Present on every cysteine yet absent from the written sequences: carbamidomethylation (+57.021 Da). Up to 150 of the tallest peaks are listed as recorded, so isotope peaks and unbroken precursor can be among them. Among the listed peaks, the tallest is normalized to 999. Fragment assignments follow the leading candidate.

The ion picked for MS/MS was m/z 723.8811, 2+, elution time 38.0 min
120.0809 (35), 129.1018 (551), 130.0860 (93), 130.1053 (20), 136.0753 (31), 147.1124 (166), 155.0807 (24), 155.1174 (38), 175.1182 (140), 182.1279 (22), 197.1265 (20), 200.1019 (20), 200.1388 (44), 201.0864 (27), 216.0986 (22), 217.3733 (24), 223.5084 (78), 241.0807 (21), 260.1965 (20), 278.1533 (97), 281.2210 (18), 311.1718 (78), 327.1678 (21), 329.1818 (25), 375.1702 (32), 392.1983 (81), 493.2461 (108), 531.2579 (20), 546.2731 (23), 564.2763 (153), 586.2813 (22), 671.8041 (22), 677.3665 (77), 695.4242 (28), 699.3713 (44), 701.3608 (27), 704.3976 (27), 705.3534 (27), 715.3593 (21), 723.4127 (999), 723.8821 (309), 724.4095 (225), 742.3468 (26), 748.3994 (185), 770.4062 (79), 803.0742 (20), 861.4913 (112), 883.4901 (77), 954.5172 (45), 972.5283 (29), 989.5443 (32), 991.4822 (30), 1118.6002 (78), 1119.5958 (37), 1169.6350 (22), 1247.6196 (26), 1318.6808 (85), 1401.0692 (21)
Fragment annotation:
m/z 147.1124: y1 +K
m/z 278.1533: y2 +M
m/z 392.1983: y3 +N
m/z 493.2461: y4 +T
m/z 564.2763: y5 +A
m/z 677.3665: y6 +L
m/z 748.3994: y7 +A
m/z 861.4913: y8 +L
m/z 989.5443: y9 +Q
m/z 1118.6002: y10 +E
m/z 1247.6196: y11 +E
m/z 1318.6808: y12 +A
m/z 200.1388: b2 +KA
m/z 329.1818: b3 +E
m/z 586.2813: b5 +EQ
m/z 699.3713: b6 +L
m/z 770.4062: b7 +A
m/z 883.4901: b8 +L
m/z 954.5172: b9 +A
m/z 1169.6350: b11 +TN
m/z 129.1018: y1-H2O
m/z 130.0860: y1-NH3
m/z 375.1702: y3-NH3
m/z 546.2731: y5-H2O
m/z 972.5283: y9-NH3
m/z 182.1279: b2-H2O
m/z 311.1718: b3-H2O
m/z 715.3593: precursor-NH3^2+
m/z 723.8821: precursor^2+
m/z 201.0864: int AE
m/z 216.0986: int TN
m/z 130.1053: y1-H2O M+1
m/z 1119.5958: y10 M+1
Proposed sequence: KAEEQLALATNMK
Est. probability: 99%
Competing matches: none found
Mods: none
Monoisotopic mass: 1445.7548 Da
Precursor mass error: -5.0 ppm
Bonds covered: 12 of 12
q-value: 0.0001
Organism: Mus musculus
Order not shown by the fragments: none

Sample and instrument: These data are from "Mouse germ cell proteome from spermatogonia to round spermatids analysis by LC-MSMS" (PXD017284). The biological source of the sample is Mus musculus. Recorded for this sample: material: male germ cells; fraction: fraction 2. Digestion: trypsin. The spectra come from Q Exactive HF, and fragmentation was by HCD.